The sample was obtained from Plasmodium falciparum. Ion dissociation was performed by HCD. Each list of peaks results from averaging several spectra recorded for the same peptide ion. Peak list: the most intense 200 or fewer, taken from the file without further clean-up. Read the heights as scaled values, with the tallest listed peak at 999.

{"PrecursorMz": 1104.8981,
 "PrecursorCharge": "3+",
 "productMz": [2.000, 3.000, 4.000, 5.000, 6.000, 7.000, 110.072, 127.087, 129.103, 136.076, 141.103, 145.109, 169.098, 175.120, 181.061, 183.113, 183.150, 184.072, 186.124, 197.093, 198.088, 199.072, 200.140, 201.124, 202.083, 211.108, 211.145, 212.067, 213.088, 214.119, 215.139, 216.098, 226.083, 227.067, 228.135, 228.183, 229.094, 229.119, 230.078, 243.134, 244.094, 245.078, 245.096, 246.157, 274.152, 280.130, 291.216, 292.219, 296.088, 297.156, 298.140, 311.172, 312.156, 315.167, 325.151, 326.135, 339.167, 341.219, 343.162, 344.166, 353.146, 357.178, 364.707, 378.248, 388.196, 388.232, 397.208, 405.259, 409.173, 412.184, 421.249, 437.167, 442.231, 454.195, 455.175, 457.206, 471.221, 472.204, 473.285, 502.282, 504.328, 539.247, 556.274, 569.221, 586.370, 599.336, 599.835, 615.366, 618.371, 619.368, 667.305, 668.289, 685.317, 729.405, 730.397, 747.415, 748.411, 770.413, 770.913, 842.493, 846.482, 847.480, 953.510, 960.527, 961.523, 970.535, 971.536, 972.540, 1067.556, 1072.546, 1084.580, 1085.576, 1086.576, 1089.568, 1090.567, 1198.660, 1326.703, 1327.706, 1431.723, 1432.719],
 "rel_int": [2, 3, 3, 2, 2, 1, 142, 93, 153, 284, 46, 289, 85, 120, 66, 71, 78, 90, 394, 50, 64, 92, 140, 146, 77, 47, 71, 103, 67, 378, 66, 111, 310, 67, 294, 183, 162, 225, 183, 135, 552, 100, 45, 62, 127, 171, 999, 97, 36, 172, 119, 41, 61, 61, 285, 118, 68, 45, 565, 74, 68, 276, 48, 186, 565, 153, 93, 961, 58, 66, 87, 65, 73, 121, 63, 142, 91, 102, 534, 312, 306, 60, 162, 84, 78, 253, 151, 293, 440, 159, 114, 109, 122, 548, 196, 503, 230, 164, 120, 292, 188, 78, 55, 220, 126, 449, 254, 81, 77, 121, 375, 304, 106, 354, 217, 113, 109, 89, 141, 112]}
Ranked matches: {"[iTRAQ4plex]-ENIINLENLENVENVENVENVENVNK[iTRAQ4plex]": "99%"}
Monoisotopic mass: 3311.6725 Da | Share of listed intensity explained: 69% | Stretches of unproven order: I3-E7, L9-E10, N11-V15, E16-V18
Ions assigned: y_1 = 291.216, y_2 = 405.259, internal-ENV = 343.162, b_2 = 388.196, internal-EN = 244.094, y_5-H2O = 729.405, a_3 = 473.285, y_5 = 747.415, b_7 = 970.535, y_4 = 618.371, internal-NV-CO = 186.124, internal-NV = 214.119, b_8 = 1084.580, y_8 = 1089.568, internal-EN-H2O = 226.083, y_3 = 504.328, b_8 M+1 = 1085.576, internal-NI = 228.135, cleaved tag = 145.109, internal-ENV-H2O = 325.151, internal-NLE = 357.178, b_7 M+1 = 971.536, y_5 M+1 = 748.411, internal-VE = 229.119, y_7 = 960.527, y_8 M+1 = 1090.567, y_5-H2O M+1 = 730.397, y_6 = 846.482, y_4 M+1 = 619.368, y_2-NH3 = 388.232, internal-VE-CO = 201.124, internal-NVEN = 457.206, y_11 = 1431.723, internal-NI-CO = 200.140, internal-LE = 243.134, b_1 = 274.152, y_7 M+1 = 961.523, y_8-NH3 = 1072.546, y_11 M+1 = 1432.719, internal-EN-CO = 216.098, b_10 = 1326.703, b_8 M+2 = 1086.576, internal-ENVE = 472.204, y_1 M+1 = 292.219, internal-NLEN = 471.221, b_10 M+1 = 1327.706, b_7 M+2 = 972.540, y_6 M+1 = 847.480, b_8-NH3 = 1067.556, internal-ENV M+1 = 344.166, internal-VENV = 442.231, internal-NLE-H2O = 339.167, internal-LE-CO = 215.139, a_1 = 246.157, b_7-NH3 = 953.510, internal-VE-H2O = 211.108, internal-EN M+1 = 245.096, internal-NII = 341.219